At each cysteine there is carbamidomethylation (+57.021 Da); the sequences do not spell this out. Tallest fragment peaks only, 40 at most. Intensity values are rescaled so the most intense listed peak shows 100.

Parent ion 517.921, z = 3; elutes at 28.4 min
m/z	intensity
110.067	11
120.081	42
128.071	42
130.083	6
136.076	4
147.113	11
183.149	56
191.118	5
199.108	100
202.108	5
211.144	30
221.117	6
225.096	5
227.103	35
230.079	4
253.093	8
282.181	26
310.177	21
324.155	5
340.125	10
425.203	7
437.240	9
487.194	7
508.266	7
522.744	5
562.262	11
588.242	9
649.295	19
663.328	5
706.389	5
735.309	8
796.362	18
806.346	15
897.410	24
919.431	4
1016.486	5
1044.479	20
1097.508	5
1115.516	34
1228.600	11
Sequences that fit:
#1 (+26)-AEPLAFTFSHDYK: 0.85
Modified residues: an acetaldehyde adduct on the N-terminus | Calculated monoisotopic mass: 1550.7405 Da | Intensity explained: 79% | Backbone bonds with an ion: 11 of 12 | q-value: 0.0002
Peaks accounted for: {"147.113": "y1", "310.177": "y2", "425.203": "y3", "562.262": "y4", "649.295": "y5", "796.362": "y6", "897.410": "y7", "1044.479": "y8", "522.744": "y8^2+", "1115.516": "y9", "1228.600": "y10", "663.328": "y11^2+", "227.103": "b2", "324.155": "b3", "437.240": "b4", "1097.508": "y9-H2O", "199.108": "a2", "183.149": "int(PL-CO)", "211.144": "int(PL)", "253.093": "int(HD)", "282.181": "int(PLA)", "340.125": "int(SHD)", "487.194": "int(FSHD)", "120.081": "immonium F", "136.076": "immonium Y"}

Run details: The sample analysed here came from Homo sapiens. Experimental condition: material: amniotic fluid. Cleaved with trypsin. These spectra were measured on Orbitrap Exploris 480.